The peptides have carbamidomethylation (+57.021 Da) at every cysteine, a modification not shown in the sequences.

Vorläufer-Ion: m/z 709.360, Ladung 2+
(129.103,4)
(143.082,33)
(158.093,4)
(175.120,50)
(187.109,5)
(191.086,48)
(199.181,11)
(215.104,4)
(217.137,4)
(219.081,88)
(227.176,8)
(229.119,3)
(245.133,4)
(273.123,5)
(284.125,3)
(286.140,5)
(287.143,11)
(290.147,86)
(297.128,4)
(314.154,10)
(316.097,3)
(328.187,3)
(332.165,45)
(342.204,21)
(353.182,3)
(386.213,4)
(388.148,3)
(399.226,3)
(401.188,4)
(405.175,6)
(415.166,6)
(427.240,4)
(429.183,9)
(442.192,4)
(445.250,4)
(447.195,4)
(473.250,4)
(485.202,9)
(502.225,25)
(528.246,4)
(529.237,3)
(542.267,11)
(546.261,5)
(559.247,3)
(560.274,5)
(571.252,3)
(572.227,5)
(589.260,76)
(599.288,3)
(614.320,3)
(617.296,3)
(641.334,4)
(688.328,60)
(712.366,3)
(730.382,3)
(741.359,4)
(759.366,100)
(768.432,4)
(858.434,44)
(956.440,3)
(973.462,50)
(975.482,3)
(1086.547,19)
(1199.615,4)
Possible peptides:
#1 SMLLDVAVSPDDR, 90%
Modifications: none
Chemical formula: C59H100N16O22S
Matched intensity: 87%
Backbone bonds with an ion: 11 of 12
From protein: tRNA (guanine-N(7)-)-methyltransferase non-catalytic subunit WDR4 (WDR4, P57081)
Protein positions: 146-158
Protein's organism: Homo sapiens
Ions assigned: y1-17 158.09 | y1 175.12 | int VS 187.11 | a2 191.09 | int LL-28 199.18 | int DV 215.10 | int ML-28 217.14 | b2 219.08 | int LL 227.18 | int LD 229.12 | int ML 245.13 | y2-17 273.12 | int DVA 286.14 | y2 290.15 | b3-18 314.15 | int LDV 328.19 | b3 332.17 | int LLD 342.20 | y3-17 388.15 | int LDVA 399.23 | y3 405.18 | b4-18 427.24 | b4 445.25 | y4-17 485.20 | y4 502.23 | b5-18 542.27 | b5 560.27 | y5-18 571.25 | y5-17 572.23 | y5 589.26 | b6-18 641.33 | y6 688.33 | b7-18 712.37 | b7 730.38 | y7-18 741.36 | y7 759.37 | y8 858.43 | y9-17 956.44 | y9 973.46 | y10 1086.55

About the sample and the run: Sample species: Homo sapiens. These are HCD spectra.